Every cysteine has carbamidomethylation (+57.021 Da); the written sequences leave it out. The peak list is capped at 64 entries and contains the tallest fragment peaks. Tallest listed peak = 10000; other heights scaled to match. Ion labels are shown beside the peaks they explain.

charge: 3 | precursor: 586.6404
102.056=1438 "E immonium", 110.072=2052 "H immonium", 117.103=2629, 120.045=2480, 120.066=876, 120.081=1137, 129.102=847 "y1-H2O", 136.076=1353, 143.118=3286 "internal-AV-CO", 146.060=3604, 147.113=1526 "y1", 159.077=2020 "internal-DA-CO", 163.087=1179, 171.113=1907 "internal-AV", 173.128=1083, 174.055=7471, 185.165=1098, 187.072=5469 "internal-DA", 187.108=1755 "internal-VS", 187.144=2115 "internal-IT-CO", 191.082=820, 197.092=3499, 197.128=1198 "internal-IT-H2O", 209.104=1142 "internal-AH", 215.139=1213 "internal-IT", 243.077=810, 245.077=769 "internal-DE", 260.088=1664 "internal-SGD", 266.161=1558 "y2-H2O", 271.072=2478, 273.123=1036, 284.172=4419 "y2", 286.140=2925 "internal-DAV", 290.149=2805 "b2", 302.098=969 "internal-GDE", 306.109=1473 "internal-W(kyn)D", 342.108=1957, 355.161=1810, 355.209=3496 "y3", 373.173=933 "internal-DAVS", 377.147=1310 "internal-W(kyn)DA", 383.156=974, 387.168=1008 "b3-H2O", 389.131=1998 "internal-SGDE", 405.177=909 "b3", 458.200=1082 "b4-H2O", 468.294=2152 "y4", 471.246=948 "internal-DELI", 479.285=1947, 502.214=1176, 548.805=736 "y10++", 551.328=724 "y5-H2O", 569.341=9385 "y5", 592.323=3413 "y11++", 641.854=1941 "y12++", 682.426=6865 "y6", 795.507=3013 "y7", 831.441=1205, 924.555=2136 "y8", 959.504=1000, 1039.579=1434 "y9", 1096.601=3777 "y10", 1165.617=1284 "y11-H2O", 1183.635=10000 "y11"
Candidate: VW(kyn)DAVSGDELITLAHK
Chance of being right: 85%
Alternatives: nothing close
Molecular formula: C78H124N20O26
Theoretical neutral mass: 1756.8996 Da
Precursor mass error: -0.1 ppm
Matched intensity: 71%
Protein's organism: Gallus gallus
Measured neutral mass: 1756.899 Da
Order not shown by the fragments: V1-W2

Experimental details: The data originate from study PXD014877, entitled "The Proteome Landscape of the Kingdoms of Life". Sample conditions: organism: Gallus gallus; fraction: high-pH fraction 7. Digested with trypsin. Note that the data were acquired on Q Exactive with HCD fragmentation.